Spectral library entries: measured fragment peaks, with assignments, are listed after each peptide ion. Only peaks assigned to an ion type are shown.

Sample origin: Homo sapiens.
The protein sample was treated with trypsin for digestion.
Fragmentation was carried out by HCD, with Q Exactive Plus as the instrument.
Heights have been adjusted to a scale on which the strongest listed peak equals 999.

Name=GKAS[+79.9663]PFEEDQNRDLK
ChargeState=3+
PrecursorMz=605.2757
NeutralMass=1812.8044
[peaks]
#1 102.055 | 55 <imm(E)>
#2 120.081 | 93 <b3-H2O(2+)>
#3 129.102 | 999 <y1-H2O>
#4 129.112 | 21 <imm(R)>
#5 130.086 | 184 <y1-NH3>
#6 147.113 | 309 <y1>
#7 168.112 | 17 <b2-H2O>
#8 169.097 | 55 <b2-NH3>
#9 186.124 | 163 <b2>
#10 217.133 | 76 <int. PF-CO>
#11 239.150 | 106 <b3-H2O>
#12 242.186 | 29 <y2-H2O>
#13 243.170 | 19 <y2-NH3>
#14 245.128 | 57 <int. PF>
#15 257.160 | 64 <b3>
#16 260.197 | 377 <y2>
#17 326.183 | 95 <b4-H3PO4>
#18 374.172 | 20 <int. PFE>
#19 386.179 | 16 <int. NRD>
#20 387.213 | 15 <y6(2+)>
#21 514.233 | 49 <int. DQNR>
#22 531.323 | 16 <y4>
#23 695.833 | 53 <y11(2+)>
#24 696.333 | 57 <y11(2+) M+1>
#25 728.823 | 110 <b13-H3PO4(2+)>
#26 730.345 | 46 <y12-H3PO4(2+)>
#27 756.395 | 17 <y6-NH3>
#28 765.862 | 109 <y13-H3PO4(2+)>
#29 773.424 | 54 <y6>
#30 888.448 | 70 <y7>
#31 1146.537 | 87 <y9>
P(correct): 99%

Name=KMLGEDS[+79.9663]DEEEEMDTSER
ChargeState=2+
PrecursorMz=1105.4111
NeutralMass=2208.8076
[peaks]
#1 101.108 | 78 <a1>
#2 104.053 | 72 <imm(M)>
#3 171.113 | 72 <int. LG>
#4 175.119 | 413 <y1>
#5 187.071 | 54 <int. GE>
#6 217.136 | 127 <int. ML-CO>
#7 242.131 | 58 <b2-H2O>
#8 243.116 | 82 <b2-NH3>
#9 245.132 | 66 <int. ML>
#10 260.142 | 153 <b2>
#11 300.155 | 58 <int. LGE>
#12 302.097 | 49 <int. GED>
#13 302.153 | 49 <int. MLG>
#14 304.160 | 87 <y2>
#15 355.216 | 224 <b3-H2O>
#16 373.226 | 244 <b3>
#17 391.192 | 199 <y3>
#18 415.182 | 75 <int. LGED>
#19 430.250 | 73 <b4>
#20 431.194 | 44 <int. MLGE>
#21 492.240 | 769 <y4>
#22 559.291 | 180 <b5>
#23 607.267 | 201 <y5>
#24 674.317 | 185 <b6>
#25 738.306 | 277 <y6>
#26 858.361 | 97 <b8-H3PO4>
#27 867.349 | 227 <y7>
#28 870.308 | 57 <y15-H3PO4(2+)>
#29 926.845 | 54 <y16-H3PO4(2+)>
#30 996.393 | 223 <y8>
#31 1056.422 | 999 <p-H3PO4(2+)>
#32 1096.899 | 56 <p-NH3(2+)>
#33 1125.433 | 160 <y9>
#34 1236.466 | 77 <y10-H2O>
#35 1254.475 | 204 <y10>
#36 1369.496 | 83 <y11>
#37 1374.521 | 47 <b12-H3PO4>
#38 1438.526 | 179 <y12-H3PO4>
#39 1553.546 | 205 <y13-H3PO4>
#40 1739.621 | 183 <y15-H3PO4>
#41 1852.690 | 106 <y16-H3PO4>
P(correct): 99%